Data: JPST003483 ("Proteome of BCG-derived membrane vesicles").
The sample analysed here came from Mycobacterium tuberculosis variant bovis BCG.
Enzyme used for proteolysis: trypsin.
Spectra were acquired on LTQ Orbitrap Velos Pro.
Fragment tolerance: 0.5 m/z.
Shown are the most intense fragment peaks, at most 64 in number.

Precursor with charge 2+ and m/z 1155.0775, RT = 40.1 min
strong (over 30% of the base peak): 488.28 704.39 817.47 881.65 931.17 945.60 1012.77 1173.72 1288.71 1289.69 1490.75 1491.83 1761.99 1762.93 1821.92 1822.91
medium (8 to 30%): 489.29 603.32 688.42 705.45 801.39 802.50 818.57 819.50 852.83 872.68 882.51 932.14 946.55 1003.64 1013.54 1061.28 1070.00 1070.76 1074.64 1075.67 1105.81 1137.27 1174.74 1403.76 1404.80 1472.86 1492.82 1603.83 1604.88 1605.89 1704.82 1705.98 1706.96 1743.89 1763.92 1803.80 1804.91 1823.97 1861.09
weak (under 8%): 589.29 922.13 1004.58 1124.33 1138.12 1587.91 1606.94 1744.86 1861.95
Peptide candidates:
1. VADYVGTLSDDVEKLTDAELR (99%)
Mods: none
Elemental formula: C99H161N25O38
Mass error: -1.3 ppm
From protein: Protein translocase subunit SecA 1 (secA1, P9WGP5)
Measured neutral mass: 2308.140 Da
Stretches of unproven order: A18-R21
Ion assignments:
488.28 y4
489.29 y4 isotope
603.32 y5
688.42 b7-H2O
704.39 y6
705.45 y6 isotope
801.39 b8-H2O
802.50 b8-H2O isotope
817.47 y7
818.57 y7 isotope
819.50 b8
872.68 y16-H2O++
881.65 y16++
922.13 y17-H2O++
931.17 y17++
945.60 y8
946.55 y8 isotope
1003.64 y18-H2O++ or b10-H2O
1012.77 y18++
1061.28 y19-H2O++
1070.00 y19++
1074.64 y9
1075.67 y9 isotope
1105.81 y20++
1173.72 y10
1174.74 y10 isotope
1288.71 y11
1289.69 y11 isotope
1403.76 y12
1404.80 y12 isotope
1472.86 y13-H2O
1490.75 y13
1491.83 y13 isotope
1587.91 b15-H2O
1603.83 y14
1604.88 y14 isotope
1605.89 b15
1606.94 b15 isotope
1704.82 y15
1705.98 y15 isotope
1743.89 y16-H2O
1761.99 y16
1762.93 y16 isotope
1821.92 b17
1822.91 b17 isotope
1861.09 y17
1861.95 y17 isotope